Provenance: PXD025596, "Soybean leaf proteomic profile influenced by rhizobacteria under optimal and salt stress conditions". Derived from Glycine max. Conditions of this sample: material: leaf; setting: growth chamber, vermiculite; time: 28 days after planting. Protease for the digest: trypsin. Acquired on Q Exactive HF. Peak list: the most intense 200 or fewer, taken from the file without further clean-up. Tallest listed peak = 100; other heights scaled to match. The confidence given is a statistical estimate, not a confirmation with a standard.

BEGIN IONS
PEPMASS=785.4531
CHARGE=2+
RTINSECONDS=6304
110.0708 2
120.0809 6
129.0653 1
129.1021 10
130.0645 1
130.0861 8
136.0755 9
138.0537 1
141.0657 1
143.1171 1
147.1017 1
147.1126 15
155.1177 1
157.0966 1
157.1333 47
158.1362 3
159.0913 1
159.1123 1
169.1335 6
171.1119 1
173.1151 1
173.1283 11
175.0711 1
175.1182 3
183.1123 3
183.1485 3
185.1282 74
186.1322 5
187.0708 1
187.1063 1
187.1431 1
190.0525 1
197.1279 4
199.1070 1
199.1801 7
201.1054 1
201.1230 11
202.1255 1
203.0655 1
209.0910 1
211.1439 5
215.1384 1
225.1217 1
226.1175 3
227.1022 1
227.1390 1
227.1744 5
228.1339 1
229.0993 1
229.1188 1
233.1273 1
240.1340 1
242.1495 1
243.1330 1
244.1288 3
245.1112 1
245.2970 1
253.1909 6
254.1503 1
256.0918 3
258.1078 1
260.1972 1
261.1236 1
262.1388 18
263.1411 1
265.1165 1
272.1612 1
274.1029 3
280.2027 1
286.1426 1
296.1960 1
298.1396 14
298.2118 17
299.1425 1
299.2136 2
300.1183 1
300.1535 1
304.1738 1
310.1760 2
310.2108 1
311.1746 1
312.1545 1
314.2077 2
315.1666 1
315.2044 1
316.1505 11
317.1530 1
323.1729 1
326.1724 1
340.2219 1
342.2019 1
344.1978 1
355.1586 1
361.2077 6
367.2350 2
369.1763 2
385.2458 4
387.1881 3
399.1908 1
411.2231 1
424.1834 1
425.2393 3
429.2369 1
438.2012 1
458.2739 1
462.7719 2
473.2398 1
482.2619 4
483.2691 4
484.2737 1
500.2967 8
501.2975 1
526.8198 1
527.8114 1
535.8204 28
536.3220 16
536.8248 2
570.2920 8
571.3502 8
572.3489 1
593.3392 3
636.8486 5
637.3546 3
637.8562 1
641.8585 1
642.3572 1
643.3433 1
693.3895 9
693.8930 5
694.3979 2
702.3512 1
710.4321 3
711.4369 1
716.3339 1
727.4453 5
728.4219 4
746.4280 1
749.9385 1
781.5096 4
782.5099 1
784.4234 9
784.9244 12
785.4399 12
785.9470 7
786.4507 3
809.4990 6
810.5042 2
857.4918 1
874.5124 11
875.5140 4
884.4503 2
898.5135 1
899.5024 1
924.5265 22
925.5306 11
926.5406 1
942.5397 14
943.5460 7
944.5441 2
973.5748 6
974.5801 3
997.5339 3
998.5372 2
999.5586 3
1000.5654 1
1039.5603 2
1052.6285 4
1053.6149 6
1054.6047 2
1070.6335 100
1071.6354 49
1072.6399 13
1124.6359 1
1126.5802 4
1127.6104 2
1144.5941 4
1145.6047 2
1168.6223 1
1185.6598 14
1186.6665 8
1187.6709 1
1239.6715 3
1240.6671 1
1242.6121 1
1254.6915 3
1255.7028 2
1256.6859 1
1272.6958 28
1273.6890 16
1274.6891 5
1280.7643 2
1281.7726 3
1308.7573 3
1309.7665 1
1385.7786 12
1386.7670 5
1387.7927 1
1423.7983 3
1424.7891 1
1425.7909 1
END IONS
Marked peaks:
147.11 y1 +K
262.14 y2 +D
361.21 y3 +V
571.35 y5 +PL
727.45 y6 +R
874.51 y7 +F
973.57 y8 +V
1070.63 y9 +P
535.82 y9++
1185.66 y10 +D
593.34 y10++
1272.70 y11 +S
636.85 y11++
1385.78 y12 +L
693.39 y12++
749.94 y13++ +L
185.13 b2 +AL
298.21 b3 +L
385.25 b4 +S
999.56 b9
1308.76 b12 +PLV
1423.80 b13 +D
129.10 y1-H2O
130.09 y1-NH3
244.13 y2-H2O
245.11 y2-NH3
857.49 y7-NH3
1052.63 y9-H2O
1053.61 y9-NH3
526.82 y9-H2O++
1168.62 y10-NH3
1254.69 y11-H2O
280.20 b3-H2O
367.24 b4-H2O
482.26 b5-H2O
157.13 a2
1280.76 a12
169.13 int PV-CO
173.13 int LS-CO
175.07 int SD-CO
183.11 int LS-H2O
183.15 int PL-CO
197.13 int PV
199.18 int LL-CO
201.12 int LS
203.07 int SD
211.14 int PL
227.17 int LL
296.20 int LLS-H2O
298.14 int LSD-H2O
300.12 int SDP
304.17 int FR
310.21 int PLV
312.15 int DPV
314.21 int LLS
316.15 int LSD
344.20 int PVF
425.24 int PLVD
429.24 int LLSD
500.30 int PVFR
710.43 int PVFRPL
120.08 immonium F
158.14 a2 13C
186.13 b2 13C
202.13 int LS 13C
263.14 y2 13C
299.14 int LSD-H2O 13C
299.21 b3 13C
317.15 int LSD 13C
501.30 int PVFR 13C
536.32 y9++ 13C
536.82 y9++ 13C2
572.35 y5 13C
637.35 y11++ 13C
637.86 y11++ 13C2
693.89 y12++ 13C
694.40 y12++ 13C2
711.44 int PVFRPL 13C
875.51 y7 13C
974.58 y8 13C
1000.57 b9 13C
1071.64 y9 13C
1072.64 y9 13C2
1186.67 y10 13C
1187.67 y10 13C2
1255.70 y11-H2O 13C
1273.69 y11 13C
1274.69 y11 13C2
1281.77 a12 13C
1309.77 b12 13C
Possible peptides: {"ALLSDPVFRPLVDK": "99%"}
Elemental formula: C73H120N18O20
Calculated mass: 1568.8926 Da
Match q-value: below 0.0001
Protein match: L-ascorbate peroxidase (apx1, Q76LA8)
Position in protein: 210-223
Stretches of unproven order: P10-L11